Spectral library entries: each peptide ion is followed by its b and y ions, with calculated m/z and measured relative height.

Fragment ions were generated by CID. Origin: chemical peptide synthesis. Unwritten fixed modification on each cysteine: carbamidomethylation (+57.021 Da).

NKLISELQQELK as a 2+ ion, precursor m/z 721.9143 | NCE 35
974.515 100 <y8+>
1087.599 87 <y9+>
1200.683 54 <y10+>
469.313 34 <b4+>
356.229 29 <b3+>
758.441 17 <y6+>
887.483 15 <y7+>
1183.632 13 <b10+>
243.145 12 <b2+>
645.357 10 <y5+>
664.893 10 <y11++>
685.388 9 <b6+>
798.472 9 <b7+>
1296.716 9 <b11+>
517.298 8 <y4+>
926.531 8 <b8+>
556.345 7 <b5+>
260.197 5 <y2+>
1054.589 4 <b9+>
389.239 3 <y3+>
592.320 2 <b10++>

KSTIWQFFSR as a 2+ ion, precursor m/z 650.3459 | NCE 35
1171.589 100 <y9+>
870.426 85 <y6+>
684.346 32 <y5+>
1084.557 30 <y8+>
519.774 29 <b8++>
556.288 25 <y4+>
983.510 20 <y7+>
409.219 8 <y3+>
430.266 8 <b4+>
586.298 8 <y9++>
616.345 6 <b5+>
744.404 6 <b6+>
1125.573 6 <b9+>
262.151 4 <y2+>
891.472 4 <b7+>
1038.541 4 <b8+>
216.134 3 <b2+>
492.259 3 <y7++>
542.782 3 <y8++>
563.290 3 <b9++>
317.182 1 <b3+>
435.716 1 <y6++>
446.240 1 <b7++>

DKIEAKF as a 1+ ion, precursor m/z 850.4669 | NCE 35
685.388 100 <b6+>
557.293 46 <b5+>
735.440 28 <y6+>
486.256 18 <b4+>
607.345 9 <y5+>
494.261 8 <y4+>
357.213 6 <b3+>
365.218 4 <y3+>
294.181 2 <y2+>